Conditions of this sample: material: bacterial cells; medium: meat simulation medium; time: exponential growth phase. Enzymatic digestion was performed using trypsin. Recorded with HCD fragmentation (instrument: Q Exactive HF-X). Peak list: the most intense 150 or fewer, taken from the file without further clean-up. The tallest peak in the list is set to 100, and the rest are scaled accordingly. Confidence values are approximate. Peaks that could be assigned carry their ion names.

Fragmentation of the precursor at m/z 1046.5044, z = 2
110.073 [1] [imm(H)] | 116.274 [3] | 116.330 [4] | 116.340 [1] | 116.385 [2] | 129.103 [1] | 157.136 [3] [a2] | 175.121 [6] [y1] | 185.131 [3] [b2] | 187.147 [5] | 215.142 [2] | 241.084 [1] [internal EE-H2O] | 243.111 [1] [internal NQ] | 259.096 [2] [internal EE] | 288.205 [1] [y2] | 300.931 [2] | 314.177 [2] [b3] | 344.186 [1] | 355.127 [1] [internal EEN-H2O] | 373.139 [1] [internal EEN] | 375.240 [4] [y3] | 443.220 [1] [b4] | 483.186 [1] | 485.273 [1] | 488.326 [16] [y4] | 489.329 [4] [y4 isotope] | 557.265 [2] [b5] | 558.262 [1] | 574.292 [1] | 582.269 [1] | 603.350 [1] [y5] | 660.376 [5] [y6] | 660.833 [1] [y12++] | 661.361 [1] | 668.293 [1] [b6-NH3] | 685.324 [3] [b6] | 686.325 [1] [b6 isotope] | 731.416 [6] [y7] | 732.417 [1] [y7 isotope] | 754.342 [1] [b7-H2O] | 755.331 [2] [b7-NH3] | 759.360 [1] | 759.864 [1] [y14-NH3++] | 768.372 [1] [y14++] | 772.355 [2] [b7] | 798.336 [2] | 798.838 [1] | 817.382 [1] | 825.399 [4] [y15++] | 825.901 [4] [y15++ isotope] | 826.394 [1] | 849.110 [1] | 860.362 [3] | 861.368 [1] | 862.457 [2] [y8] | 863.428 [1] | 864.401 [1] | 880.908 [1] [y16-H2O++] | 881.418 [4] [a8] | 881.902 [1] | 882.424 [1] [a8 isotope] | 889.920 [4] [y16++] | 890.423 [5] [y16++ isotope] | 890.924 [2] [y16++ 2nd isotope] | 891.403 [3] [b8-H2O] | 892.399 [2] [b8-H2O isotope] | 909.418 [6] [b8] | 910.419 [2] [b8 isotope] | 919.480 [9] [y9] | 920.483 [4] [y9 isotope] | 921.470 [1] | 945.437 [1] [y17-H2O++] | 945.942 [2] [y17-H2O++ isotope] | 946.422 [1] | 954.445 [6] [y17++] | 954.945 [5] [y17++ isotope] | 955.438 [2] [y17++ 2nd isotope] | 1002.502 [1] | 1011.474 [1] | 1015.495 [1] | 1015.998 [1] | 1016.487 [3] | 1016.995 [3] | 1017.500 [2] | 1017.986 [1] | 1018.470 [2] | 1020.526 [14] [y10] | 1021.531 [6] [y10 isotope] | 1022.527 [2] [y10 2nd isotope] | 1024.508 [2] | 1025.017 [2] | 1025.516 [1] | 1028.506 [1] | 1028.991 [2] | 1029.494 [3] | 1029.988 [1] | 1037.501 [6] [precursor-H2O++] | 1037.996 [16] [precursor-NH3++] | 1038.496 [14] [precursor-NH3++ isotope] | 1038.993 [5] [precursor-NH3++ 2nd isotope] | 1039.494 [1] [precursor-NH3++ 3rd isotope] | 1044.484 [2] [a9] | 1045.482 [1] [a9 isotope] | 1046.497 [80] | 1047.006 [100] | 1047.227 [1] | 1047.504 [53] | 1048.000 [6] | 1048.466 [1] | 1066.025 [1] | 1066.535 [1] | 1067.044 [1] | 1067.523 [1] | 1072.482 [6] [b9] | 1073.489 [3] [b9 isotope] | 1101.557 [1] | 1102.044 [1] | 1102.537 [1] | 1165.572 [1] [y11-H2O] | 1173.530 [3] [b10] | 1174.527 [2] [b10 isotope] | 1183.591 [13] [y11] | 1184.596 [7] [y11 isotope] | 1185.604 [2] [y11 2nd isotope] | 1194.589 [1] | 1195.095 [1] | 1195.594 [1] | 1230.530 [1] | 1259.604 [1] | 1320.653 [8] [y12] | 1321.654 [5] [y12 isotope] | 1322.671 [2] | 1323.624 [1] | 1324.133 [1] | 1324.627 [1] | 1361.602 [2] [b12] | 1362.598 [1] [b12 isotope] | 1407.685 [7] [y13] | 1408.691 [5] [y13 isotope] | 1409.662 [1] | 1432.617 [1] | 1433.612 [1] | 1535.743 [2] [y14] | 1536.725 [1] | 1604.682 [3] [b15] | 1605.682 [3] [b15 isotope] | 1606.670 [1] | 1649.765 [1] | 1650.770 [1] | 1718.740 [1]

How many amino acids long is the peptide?
19 residues.

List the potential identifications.
AIEENQSHYTGMAGDLSLR (confident)

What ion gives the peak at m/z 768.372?
The ion observed at m/z 768.372 is y14++. It represents the last 14 residues (QSHYTGMAGDLSLR), charge 2+.

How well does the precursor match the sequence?
The calculated value is m/z 1046.4918, and the resulting error is +12.0 ppm.